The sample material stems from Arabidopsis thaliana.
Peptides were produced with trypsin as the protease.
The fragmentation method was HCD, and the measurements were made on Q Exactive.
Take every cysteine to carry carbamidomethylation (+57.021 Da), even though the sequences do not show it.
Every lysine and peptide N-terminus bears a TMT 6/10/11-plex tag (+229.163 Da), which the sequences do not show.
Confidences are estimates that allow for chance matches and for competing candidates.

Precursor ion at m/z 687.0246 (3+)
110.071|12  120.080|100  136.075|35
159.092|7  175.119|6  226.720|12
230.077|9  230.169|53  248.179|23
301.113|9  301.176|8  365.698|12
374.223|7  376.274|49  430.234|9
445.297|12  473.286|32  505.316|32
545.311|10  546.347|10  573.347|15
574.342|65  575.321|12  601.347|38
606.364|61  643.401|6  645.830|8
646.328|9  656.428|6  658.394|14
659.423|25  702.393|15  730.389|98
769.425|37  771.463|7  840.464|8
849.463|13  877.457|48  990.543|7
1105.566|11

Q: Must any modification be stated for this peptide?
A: None to report.

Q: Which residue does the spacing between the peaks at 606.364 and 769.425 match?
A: It works out to 163.061, which fits tyrosine (Y) (residue mass 163.063).

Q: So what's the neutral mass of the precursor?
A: The calculation (m/z − 1.00728) × 3 returns 2058.052 Da.

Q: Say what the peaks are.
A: imm. F 120.080, b5 730.389, y3 606.364, intact tag 230.169, y1 376.274, b6 877.457, b4 601.347, y4 769.425, imm. Y 136.075, y2 505.316, b3 473.286, a4 573.347, a5 702.393, a6 849.463, a3 445.297, b8 1105.566, int. DN 230.077, int. DNA 301.113, y5 840.464, b7 990.543, b2 374.223

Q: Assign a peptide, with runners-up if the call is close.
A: SGVQEFIDNAYTEK [0.99]

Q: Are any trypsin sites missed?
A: It has none.

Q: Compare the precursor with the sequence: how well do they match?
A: We calculate m/z 687.0298, so the error is -7.5 ppm.

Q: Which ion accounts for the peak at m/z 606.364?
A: Identity of m/z 606.364: y3 - the last 3 residues (TEK), charge 1+.